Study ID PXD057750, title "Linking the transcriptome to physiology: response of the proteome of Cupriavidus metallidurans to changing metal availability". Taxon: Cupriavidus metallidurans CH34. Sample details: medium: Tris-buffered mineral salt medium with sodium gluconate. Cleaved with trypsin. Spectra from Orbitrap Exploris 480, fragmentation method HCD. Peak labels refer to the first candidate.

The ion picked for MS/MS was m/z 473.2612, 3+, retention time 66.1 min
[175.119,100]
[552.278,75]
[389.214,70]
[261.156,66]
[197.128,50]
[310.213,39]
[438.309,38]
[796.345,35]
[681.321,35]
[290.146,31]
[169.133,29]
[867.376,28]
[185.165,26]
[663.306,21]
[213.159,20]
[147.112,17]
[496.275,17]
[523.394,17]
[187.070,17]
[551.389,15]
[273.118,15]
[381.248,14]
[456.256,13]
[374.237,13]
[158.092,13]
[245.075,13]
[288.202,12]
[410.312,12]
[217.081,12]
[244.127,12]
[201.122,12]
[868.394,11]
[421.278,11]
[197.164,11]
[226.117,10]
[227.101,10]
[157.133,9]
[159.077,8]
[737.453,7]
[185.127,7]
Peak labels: y1 (175.119), y2 (290.146), y3 (389.214), y4 (552.278), y5 (681.321), y6 (796.345), y7 (867.376), b4 (438.309), b5 (551.389), b7 (737.453), y1-NH3 (158.092), y2-NH3 (273.118), y5-H2O (663.306), b4-NH3 (421.278), a4 (410.312), a5 (523.394), int(IA-CO) (157.133), int(AD-CO) (159.077), int(PV-CO) (169.133), int(IA) (185.127), int(VI-CO) (185.165), int(AD) (187.070), int(PV) (197.128), int(VI) (213.159), int(DE-CO) (217.081), int(DE) (245.075), int(IPV) (310.213), int(PVIA) (381.248), int(PVIAD) (496.275)
Peptide matches:
  KIPVIADEYVDR (confidence 99%)
Mods: none | Elemental formula: C64H104N16O20 | Theoretical neutral mass: 1416.7613 Da | Precursor error: +0.3 ppm | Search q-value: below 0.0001 | Protein: Valine--tRNA ligase (valS, Q1LK19) | Taxon: Cupriavidus metallidurans